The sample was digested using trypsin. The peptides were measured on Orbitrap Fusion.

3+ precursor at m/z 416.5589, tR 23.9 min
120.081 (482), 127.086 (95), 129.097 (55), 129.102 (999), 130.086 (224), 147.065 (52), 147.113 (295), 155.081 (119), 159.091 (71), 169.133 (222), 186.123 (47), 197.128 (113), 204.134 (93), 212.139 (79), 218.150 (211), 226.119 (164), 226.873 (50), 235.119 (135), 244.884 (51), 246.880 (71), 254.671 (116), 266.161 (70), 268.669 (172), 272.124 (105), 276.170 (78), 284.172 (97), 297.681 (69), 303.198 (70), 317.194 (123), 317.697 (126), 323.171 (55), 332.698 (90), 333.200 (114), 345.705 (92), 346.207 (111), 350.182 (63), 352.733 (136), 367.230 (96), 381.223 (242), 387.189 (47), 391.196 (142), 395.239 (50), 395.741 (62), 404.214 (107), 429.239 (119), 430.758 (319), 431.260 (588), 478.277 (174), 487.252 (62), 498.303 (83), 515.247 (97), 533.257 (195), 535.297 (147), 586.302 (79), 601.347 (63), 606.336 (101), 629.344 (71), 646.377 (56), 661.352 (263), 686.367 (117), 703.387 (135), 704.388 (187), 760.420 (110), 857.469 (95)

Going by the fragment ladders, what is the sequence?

Precursor: m/z 416.5589; charge: 3+; neutral mass: 1246.655 Da.

y series (read from the C-terminus; start 19.018, water plus a proton):
y1 147.113: +128.095 = K
y2 218.150: +71.037 = A
y? 404.214: +186.064 = a gap that could be W, or A + D, or E + G
y? 533.257: +129.043 = E
y? 661.352: +128.095 = K
y? 760.420: +99.068 = V
y? 857.469: +97.049 = P
Last y -> MH+ (whole peptide): 390.19 = a gap (residues unknown)

b series | from N-terminus | start H+ (1.007):
b2 276.170: +275.163 = a gap that could be F + K
b3 391.196: +115.026 = D

Result: [275.163 Da]DPVKE[186.064 Da]AK, incomplete where a mass is shown.

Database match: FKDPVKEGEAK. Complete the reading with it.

275.163: FK, 275.163 by calculation
186.064: GE, 186.064 by calculation
Its calculated mass is 1246.656 Da, and the precursor gives 1246.655.

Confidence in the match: firm, 99%
Fragment assignments: Imm-F = 120.081, y1-H2O = 129.102, y1-NH3 = 130.086, y1 = 147.113, y2 = 218.150, b2 = 276.170, y4-NH3 = 387.189, b3 = 391.196, y4 = 404.214, y8 2+ = 429.239, y5-H2O = 515.247, y5 = 533.257, y6 = 661.352, y7 = 760.420, y8 = 857.469